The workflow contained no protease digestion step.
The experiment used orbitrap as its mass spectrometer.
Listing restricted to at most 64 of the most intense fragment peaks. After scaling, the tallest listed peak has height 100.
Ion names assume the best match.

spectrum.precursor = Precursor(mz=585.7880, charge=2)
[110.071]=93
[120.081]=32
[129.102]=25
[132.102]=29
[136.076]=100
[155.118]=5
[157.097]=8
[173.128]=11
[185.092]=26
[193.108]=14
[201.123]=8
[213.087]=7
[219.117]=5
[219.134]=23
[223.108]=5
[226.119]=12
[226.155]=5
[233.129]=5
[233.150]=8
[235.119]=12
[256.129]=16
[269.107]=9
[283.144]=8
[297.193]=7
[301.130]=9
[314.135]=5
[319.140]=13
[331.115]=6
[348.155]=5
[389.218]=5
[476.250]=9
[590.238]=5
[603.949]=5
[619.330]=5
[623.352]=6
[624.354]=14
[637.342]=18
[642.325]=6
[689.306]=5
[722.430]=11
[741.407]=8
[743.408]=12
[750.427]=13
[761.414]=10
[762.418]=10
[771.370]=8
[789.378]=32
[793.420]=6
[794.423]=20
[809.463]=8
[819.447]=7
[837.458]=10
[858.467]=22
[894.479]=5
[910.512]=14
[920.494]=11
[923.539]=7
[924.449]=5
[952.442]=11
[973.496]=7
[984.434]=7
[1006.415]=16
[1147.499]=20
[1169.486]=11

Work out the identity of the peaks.
imm Y at 136.076; b7 at 789.378; y1 at 132.102; y2 at 219.134; b8 at 952.442; b4 at 476.250; b7-H2O at 771.370; y2-H2O at 201.123; b6-H2O at 642.325; internal-PYS at 348.155; a8 at 924.449; b3 at 389.218; b2 at 226.155; internal-PSE at 314.135

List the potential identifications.
KPYSPSEYSL (0.99)